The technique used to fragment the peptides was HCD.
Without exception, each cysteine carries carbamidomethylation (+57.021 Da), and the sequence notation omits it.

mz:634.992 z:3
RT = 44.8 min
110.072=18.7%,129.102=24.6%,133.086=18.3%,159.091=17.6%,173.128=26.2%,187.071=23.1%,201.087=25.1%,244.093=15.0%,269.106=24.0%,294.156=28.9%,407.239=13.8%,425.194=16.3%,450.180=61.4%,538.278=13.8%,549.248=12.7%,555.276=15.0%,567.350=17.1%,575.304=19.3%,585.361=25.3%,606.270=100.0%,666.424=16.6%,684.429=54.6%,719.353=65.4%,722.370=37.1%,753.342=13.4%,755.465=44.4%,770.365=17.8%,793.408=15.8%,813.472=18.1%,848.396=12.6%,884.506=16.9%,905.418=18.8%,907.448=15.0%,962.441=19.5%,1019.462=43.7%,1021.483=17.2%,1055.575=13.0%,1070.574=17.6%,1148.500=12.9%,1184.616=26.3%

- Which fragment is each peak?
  [(450.180, "y3+"), (549.248, "y4+"), (606.270, "y5+"), (719.353, "y6+"), (848.396, "y7+"), (905.418, "y8+"), (962.441, "y9+"), (1019.462, "y10+"), (1148.500, "y11+"), (585.361, "b5+"), (684.429, "b6+"), (755.465, "b7+"), (884.506, "b8+"), (1055.575, "b11+"), (1184.616, "b12+"), (567.350, "b5-H2O+"), (666.424, "b6-H2O+"), (187.071, "internal EG"), (201.087, "internal AE"), (244.093, "internal EGG"), (269.106, "internal HM"), (294.156, "internal GVH"), (407.239, "internal LGVH"), (425.194, "internal GVHM"), (110.072, "Imm-H")]

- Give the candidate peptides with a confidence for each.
  KIIETVAEGGGELGVHMY, near certain

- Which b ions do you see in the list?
  b5, b6, b7, b8, b11 and b12.

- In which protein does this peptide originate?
  Ubiquitin-like-conjugating enzyme ATG3 (ATG3, Q9NT62), residues 272 to 289.

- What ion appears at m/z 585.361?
  The peak at m/z 585.361 is b5+: the first 5 residues (KIIET), charge 1+.

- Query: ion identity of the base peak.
  m/z 606.270 is y5+: the last 5 residues (GVHMY), charge 1+.